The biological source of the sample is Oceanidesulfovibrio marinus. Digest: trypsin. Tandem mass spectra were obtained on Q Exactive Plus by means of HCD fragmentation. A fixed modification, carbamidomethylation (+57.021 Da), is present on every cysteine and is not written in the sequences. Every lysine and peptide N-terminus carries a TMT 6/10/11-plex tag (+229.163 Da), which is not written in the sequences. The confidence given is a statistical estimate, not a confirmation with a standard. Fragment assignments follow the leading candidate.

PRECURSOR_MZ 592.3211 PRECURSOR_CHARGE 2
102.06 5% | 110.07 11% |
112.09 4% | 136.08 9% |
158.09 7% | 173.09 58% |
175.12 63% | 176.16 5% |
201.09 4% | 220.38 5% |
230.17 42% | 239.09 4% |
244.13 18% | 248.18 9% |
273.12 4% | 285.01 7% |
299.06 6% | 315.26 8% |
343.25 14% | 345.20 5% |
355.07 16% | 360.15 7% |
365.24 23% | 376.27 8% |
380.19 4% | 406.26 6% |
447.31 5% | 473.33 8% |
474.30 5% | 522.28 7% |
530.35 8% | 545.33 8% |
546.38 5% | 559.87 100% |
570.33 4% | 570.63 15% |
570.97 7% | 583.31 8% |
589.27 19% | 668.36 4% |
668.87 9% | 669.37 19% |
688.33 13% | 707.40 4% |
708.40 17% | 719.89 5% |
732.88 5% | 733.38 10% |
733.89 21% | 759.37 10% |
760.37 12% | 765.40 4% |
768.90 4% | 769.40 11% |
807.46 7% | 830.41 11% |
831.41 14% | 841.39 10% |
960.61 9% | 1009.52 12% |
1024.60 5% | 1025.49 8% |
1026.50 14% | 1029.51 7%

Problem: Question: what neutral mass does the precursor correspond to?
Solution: Multiplying (m/z − 1.00728) by 2 gives a neutral mass of 1182.628 Da.

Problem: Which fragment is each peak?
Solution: 175.12 y1, 841.39 y7, 343.25 b1, 474.30 b2, 545.33 b3, 708.40 b4, 807.46 b5, 1009.52 b7, 158.09 y1-NH3, 273.12 y2-NH3, 360.15 y3-NH3, 315.26 a1, 583.31 precursor-H2O 2+, 112.09 imm. R-NH3, 136.08 imm. Y, 230.17 whole tag

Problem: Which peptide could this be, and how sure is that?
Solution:
1. LMAYVSDR (prob. 0.99)

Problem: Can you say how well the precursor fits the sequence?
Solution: The computed m/z is 592.3208; the error is therefore +0.6 ppm.